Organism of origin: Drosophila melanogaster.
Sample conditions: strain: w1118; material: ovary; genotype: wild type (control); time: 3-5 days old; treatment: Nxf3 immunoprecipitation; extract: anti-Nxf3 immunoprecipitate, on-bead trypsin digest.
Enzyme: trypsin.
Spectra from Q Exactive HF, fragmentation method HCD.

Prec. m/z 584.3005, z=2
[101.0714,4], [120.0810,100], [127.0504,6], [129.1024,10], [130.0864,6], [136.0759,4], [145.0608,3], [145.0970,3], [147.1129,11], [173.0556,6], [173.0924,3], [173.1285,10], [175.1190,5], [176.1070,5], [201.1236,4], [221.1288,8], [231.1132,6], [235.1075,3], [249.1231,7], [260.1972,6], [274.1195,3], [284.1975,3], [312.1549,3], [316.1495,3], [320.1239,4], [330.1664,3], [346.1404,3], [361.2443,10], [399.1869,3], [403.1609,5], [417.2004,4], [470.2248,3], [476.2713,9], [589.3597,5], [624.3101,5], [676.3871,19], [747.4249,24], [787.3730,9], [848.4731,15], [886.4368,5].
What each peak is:
  120.0810 imm(F)
  129.1024 y1-H2O
  130.0864 y1-NH3
  145.0608 a2
  145.0970 internal-TA-CO
  147.1129 y1
  173.0556 b2
  173.0924 internal-TA
  173.1285 internal-SI-CO
  201.1236 internal-SI
  221.1288 internal-FT-CO
  231.1132 internal-FT-H2O
  249.1231 internal-FT
  260.1972 y2
  312.1549 internal-IDT-H2O
  316.1495 internal-SID
  320.1239 b3
  330.1664 internal-IDT
  361.2443 y3
  403.1609 b4-H2O
  417.2004 internal-SIDT
  476.2713 y4
  589.3597 y5
  676.3871 y6
  747.4249 y7
  848.4731 y8
Proposed sequence: GDFTASIDTLK, probability 99%
Modified residues: none | Molecular formula: C51H82N12O19 | Monoisotopic mass: 1166.5819 Da | Precursor error: +3.9 ppm | Protein: Apolipophorins (apolpp, Q9V496) | Position in protein: 1439-1449 | Organism: Drosophila melanogaster | Neutral mass: 1166.586 Da